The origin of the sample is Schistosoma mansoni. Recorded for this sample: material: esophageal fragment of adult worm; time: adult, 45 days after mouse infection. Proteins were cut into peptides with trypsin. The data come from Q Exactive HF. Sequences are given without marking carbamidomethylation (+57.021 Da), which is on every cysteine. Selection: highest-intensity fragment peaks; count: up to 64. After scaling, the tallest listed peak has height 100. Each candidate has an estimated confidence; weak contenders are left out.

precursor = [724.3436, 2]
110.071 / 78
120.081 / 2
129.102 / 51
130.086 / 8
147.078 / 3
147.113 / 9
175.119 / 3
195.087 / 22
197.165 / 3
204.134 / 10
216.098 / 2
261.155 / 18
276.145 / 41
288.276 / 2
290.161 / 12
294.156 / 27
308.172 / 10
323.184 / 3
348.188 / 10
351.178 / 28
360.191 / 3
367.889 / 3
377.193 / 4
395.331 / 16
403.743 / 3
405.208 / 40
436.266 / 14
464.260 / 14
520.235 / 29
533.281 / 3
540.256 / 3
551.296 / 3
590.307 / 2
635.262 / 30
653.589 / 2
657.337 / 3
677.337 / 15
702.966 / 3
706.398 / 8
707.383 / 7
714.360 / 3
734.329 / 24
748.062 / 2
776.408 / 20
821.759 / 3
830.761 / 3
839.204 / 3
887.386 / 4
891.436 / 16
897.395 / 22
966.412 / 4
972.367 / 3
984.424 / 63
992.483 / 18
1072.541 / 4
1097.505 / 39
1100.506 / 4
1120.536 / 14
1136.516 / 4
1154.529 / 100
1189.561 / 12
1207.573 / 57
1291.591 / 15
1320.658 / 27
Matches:
1. GVHGLSYVDDGSGGK, 99%
Calculated monoisotopic mass: 1446.6739 Da
Matched intensity: 72%
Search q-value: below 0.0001
Stretches of unproven order: G1-V2
Assignments:
110.07 → H immonium
129.10 → a2
130.09 → y1-NH3
147.11 → y1
195.09 → internal HG
204.13 → y2
261.16 → y3
276.15 → b3-H2O
294.16 → b3
308.17 → internal HGL
323.18 → a4
348.19 → y4
351.18 → b4
405.21 → y5
436.27 → a5
464.26 → b5
520.24 → y6
533.28 → b6-H2O
540.26 → y11-H2O^2
551.30 → b6
635.26 → y7
714.36 → b7
734.33 → y8
897.40 → y9
966.41 → y10-H2O
984.42 → y10
1097.51 → y11
1100.51 → b11
1136.52 → y12-H2O
1154.53 → y12
1291.59 → y13
Probable co-eluting peptide: KLSQTDVSCAALR, 2+, precursor 724.88. Ions: y1 175.12, y5 590.31, y6 677.34, y7 776.41, y8 891.44, y9 992.48, y10 1120.54, y11 1207.57, y12 1320.66